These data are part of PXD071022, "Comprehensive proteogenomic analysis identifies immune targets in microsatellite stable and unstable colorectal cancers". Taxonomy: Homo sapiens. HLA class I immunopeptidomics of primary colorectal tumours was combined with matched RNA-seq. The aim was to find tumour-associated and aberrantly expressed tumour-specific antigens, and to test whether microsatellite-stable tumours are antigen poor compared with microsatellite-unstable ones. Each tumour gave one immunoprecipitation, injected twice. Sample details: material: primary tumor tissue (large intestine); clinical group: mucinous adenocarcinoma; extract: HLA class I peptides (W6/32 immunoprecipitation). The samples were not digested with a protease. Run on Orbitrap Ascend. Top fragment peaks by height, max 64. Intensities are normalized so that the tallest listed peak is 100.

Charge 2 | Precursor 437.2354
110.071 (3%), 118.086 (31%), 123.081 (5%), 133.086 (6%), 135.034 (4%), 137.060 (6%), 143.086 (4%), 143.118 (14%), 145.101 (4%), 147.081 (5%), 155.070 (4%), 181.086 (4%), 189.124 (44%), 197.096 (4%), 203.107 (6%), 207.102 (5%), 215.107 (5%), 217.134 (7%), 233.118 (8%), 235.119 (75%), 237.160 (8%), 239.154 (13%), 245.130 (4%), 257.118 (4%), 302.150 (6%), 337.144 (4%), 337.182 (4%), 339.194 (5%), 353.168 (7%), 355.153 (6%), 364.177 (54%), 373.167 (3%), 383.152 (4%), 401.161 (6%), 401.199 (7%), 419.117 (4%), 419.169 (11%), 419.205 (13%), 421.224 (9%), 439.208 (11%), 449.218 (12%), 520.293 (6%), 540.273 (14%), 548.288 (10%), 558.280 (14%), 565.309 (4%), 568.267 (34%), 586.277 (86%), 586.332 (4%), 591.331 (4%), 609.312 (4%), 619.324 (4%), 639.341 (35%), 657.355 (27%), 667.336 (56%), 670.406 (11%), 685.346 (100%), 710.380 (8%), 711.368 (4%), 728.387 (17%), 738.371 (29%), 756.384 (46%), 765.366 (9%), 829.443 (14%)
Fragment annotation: 110.071: immonium H, 118.086: y1, 189.124: y2, 217.134: internal-PF-CO, 235.119: b2, 245.130: internal-PF, 302.150: internal-PFG, 364.177: b3-H2O, 439.208: b4, 449.218: internal-PFGF, 548.288: internal-PFGFV, 558.280: a5, 568.267: b5-H2O, 586.277: b5, 619.324: internal-PFGFVA, 657.355: a6, 667.336: b6-H2O, 685.346: b6, 728.387: a7, 738.371: b7-H2O, 756.384: b7
Candidate: HPFGFVAV - 99%
PTMs: none; Formula: C44H60N10O9; Monoisotopic mass: 872.4545 Da; Precursor mass error: +2.0 ppm; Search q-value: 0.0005; Species: Homo sapiens; Stretches of unproven order: H1-P2, F3-G4